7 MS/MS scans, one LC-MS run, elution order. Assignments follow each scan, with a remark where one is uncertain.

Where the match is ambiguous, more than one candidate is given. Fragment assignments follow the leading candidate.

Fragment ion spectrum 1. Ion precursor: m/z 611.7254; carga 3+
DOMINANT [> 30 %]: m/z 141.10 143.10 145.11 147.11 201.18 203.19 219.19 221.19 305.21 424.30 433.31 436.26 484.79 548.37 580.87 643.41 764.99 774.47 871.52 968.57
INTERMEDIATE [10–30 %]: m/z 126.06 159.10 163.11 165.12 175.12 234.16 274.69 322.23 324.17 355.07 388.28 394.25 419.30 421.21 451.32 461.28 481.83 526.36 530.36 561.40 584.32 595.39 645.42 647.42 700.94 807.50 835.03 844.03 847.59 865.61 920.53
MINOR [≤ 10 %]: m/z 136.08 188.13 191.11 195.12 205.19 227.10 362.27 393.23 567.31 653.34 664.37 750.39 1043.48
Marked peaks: y1 +K[+304.2054] (451.32) | y2 +P (548.37) | y2++ (274.69) | y4 +PE (774.47) | y5 +P (871.52) | y5++ (436.26) | y6 +P (968.57) | y6++ (484.79) | y7++ +K[+304.2054] (700.94) | b1 +[+304.2054]-K (433.31) | b2 +K[+304.2054] (865.61) | b3++ +P (481.83) | b4++ +P (530.36) | b6++ +PE (643.41) | b2-H2O (847.59) | b2-H2O++ (424.30) | internal PE (227.10) | intact tag (305.21)
Best match: [+304.2054]-KK[+304.2054]PPPEPK[+304.2054] - fair

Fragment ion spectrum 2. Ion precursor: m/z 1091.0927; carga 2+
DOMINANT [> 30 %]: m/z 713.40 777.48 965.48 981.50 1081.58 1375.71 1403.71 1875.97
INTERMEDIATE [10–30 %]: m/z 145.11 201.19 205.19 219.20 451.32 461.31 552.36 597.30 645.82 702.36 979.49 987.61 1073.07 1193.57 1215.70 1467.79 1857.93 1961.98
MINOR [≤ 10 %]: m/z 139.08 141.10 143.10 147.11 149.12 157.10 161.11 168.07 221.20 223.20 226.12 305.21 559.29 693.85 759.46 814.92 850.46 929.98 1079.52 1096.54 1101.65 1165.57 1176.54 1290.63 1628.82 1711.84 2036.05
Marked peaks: y1 +K[+304.2054] (451.32) | y2 +T (552.36) | y4 +PQ (777.48) | y6 +PL (987.61) | y7 +N (1101.65) | y8 +N (1215.70) | y10 +HD (1467.79) | b1 +[+304.2054]-R (461.31) | b3 +HD (713.40) | b4 +H (850.46) | b5 +D (965.48) | b6 +N (1079.52) | b7 +N (1193.57) | b8 +P (1290.63) | b8++ (645.82) | b9 +L (1403.71) | b9++ (702.36) | b11 +PQ (1628.82) | b11++ (814.92) | y4-H2O (759.46) | b7-NH3 (1176.54) | b12-H2O (1711.84) | a7 (1165.57) | a9 (1375.71) | precursor-H2O++ (1081.58) | intact tag (305.21)
Best match: [+304.2054]-RHDHDNNPLPQTK[+304.2054] selected as M+1 - firm
Explained intensity: 70% | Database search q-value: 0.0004

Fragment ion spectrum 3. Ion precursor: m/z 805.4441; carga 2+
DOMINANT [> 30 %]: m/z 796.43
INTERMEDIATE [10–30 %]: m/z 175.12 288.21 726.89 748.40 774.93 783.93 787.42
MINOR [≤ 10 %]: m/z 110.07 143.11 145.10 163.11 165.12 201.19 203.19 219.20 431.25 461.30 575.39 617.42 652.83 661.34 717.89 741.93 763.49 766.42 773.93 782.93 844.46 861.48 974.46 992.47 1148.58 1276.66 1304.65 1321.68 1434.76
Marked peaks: y1 +R (175.12) | y2 +I (288.21) | y6 (748.40) | y8 +ED (992.47) | y9 +R (1148.58) | b2 +[+304.2054]-RR (617.42) | b4 +ED (861.48) | b8 (1321.68) | b8++ (661.34) | b9 +I (1434.76) | b9++ (717.89) | y8-H2O (974.46) | b4-NH3 (844.46) | b8-NH3 (1304.65) | b8-NH3++ (652.83) | precursor-NH3++ (796.43)
Best match: [+304.2054]-RREDTMVEIR selected as M+1 - firm
Explained intensity: 59% | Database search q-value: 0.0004

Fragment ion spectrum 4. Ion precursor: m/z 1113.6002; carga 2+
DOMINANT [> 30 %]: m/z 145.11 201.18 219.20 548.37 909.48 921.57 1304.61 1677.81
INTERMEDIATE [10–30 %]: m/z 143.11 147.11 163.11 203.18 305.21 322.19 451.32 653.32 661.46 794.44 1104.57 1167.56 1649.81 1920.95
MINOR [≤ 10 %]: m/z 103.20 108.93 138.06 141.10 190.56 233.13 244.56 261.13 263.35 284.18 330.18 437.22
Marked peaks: y1 +K[+304.2054] (451.32) | y2 +P (548.37) | y3 +L (661.46) | y5 +PY (921.57) | b4 (794.44) | b5 +D (909.48) | b7 +EE (1167.56) | b8 +H (1304.61) | b11 +PYL (1677.81) | a11 (1649.81) | precursor-NH3++ (1104.57) | intact tag (305.21)
Best match: [+304.2054]-RAFDDEEHPYLPK[+304.2054] selected as M+1 - firm
Explained intensity: 57% | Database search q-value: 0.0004

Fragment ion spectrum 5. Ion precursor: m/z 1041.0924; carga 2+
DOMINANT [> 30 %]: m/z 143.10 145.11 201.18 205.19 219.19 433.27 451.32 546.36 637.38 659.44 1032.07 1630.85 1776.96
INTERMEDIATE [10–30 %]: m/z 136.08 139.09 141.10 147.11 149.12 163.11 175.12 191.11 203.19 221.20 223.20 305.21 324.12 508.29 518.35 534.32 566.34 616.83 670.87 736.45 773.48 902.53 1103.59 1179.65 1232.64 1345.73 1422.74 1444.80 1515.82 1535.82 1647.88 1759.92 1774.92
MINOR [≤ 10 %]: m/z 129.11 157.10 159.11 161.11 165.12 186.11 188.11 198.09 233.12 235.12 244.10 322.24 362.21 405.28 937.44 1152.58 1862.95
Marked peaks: y1 +K[+304.2054] (451.32) | y2 +D (566.34) | y3 +A (637.38) | y4 +V (736.45) | y8 (1179.65) | y10 +NE (1422.74) | y11 +L (1535.82) | b1 +[+304.2054]-Q (433.27) | b2 +L (546.36) | b3 +L (659.44) | b4 +N (773.48) | b5 +E (902.53) | b7 +SN (1103.59) | b8 +E (1232.64) | b9 +L (1345.73) | b10 +V (1444.80) | b11 +A (1515.82) | b12 +D (1630.85) | a1 (405.28) | precursor-H2O++ (1032.07) | intact tag (305.21)
Best match: [+304.2054]-QLLNESNELVADK[+304.2054] - fair

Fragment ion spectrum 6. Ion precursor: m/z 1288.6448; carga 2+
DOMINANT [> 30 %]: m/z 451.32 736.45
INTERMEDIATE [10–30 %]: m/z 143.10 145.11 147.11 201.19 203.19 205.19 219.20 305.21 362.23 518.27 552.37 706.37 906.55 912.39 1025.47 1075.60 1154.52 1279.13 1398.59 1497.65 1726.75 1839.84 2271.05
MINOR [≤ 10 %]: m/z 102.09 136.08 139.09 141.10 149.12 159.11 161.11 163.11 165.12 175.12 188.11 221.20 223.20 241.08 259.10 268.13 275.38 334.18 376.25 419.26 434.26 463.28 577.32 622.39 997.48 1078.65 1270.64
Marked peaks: y1 +K[+304.2054] (451.32) | y2 +T (552.37) | y4 +PS (736.45) | y6 +GL (906.55) | y8 +TA (1078.65) | b1 +[+304.2054]-G (362.23) | b2 +T (463.28) | b3 +N (577.32) | b4 +E (706.37) | b6 +C[+45.9877]G (912.39) | b7 +I (1025.47) | b8 +E (1154.52) | b11 +DDI (1497.65) | b14 +TAG (1726.75) | b15 +L (1839.84) | precursor-H2O++ (1279.13) | intact tag (305.21)
Best match: [+304.2054]-GTNEC[+45.9877]GIEDDITAGLPSTK[+304.2054] selected as M+1 - firm
Explained intensity: 55% | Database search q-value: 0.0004

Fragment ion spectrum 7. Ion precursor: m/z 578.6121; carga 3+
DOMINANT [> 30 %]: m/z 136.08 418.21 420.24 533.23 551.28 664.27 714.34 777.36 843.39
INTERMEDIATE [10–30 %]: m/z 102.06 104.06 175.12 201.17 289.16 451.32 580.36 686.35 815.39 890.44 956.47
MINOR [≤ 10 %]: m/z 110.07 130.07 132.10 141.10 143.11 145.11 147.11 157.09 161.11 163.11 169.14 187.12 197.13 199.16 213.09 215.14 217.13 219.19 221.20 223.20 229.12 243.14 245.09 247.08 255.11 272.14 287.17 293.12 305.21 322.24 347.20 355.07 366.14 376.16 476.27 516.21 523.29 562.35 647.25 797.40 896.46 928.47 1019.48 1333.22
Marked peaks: y1 +R (175.12) | y2 +N (289.16) | y4 +DE (533.23) | y5 +M (664.27) | y6 +L (777.36) | y7 +I (890.44) | y8 +E (1019.48) | b1 +[+304.2054]-D (420.24) | b2 +M (551.28) | b3 +Y (714.34) | b4 +E (843.39) | b5 +I (956.47) | y2-NH3 (272.14) | y4-NH3 (516.21) | y5-NH3 (647.25) | a2 (523.29) | a3 (686.35) | a4 (815.39) | a5 (928.47) | internal EI-CO (215.14) | internal EI (243.14) | internal MD (247.08) | internal YE (293.12) | imm. Y (136.08) | intact tag (305.21)
Best match: [+304.2054]-DMYEILMDENR selected as M+1 - firm
Explained intensity: 72% | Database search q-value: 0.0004

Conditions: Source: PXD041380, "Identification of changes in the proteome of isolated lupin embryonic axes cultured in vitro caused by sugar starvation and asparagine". The study covers Lupinus albus and Lupinus mutabilis. The study asks how sugar starvation and asparagine feeding change the proteome of lupin embryonic axes, with a focus on lipid breakdown, peroxisomes and autophagy. Embryonic axes of white lupin and Andean lupin were isolated from imbibed seeds and cultured for 96 h in the dark on Heller medium with or without 60 mM sucrose, each with or without 35 mM asparagine. Proteins were compared by multiplexed iTRAQ labelling in three independent experiments. Conditions of this sample: material: embryonic axes; time: 96 h in vitro culture; medium: Heller medium. enzyme=trypsin. The instrument was Q Exactive.